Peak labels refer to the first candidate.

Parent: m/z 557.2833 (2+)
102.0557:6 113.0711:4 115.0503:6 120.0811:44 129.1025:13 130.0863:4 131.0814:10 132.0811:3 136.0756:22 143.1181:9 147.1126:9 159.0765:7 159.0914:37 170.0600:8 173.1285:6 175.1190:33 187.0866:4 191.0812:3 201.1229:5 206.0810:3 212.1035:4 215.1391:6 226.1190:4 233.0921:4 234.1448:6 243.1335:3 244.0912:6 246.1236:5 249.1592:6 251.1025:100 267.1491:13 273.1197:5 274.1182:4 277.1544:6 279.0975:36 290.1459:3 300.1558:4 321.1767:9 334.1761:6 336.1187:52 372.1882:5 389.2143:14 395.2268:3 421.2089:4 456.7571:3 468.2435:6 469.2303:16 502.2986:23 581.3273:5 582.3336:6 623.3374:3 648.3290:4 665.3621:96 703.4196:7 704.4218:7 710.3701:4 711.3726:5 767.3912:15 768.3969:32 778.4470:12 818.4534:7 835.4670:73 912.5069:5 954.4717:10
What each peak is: 175.1190: y1 +R, 290.1459: y2 +D, 389.2143: y3 +V, 502.2986: y4 +I, 665.3621: y5 +Y, 778.4470: y6 +I, 835.4670: y7 +G, 279.0975: b2 +DY, 336.1187: b3 +G, 273.1197: y2-NH3, 372.1882: y3-NH3, 648.3290: y5-NH3, 251.1025: a2, 249.1592: IY-CO internal, 277.1544: IY internal, 334.1761: YGI internal, 136.0756: imm(Y)
Rank 1: DYGIYIVDR
Confidence in the match: 0.99
Chemical formula: C51H76N12O16
Theoretical neutral mass: 1112.5502 Da
Explained intensity: 56%
Backbone bonds with an ion: 7 of 8
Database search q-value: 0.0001
Protein match: Glycogen [starch] synthase (GSY1, Q5A850)
Location: 536-544
Stretches of unproven order: D1-Y2

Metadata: The peptides come from proteins digested with trypsin. Peptides were fragmented with HCD.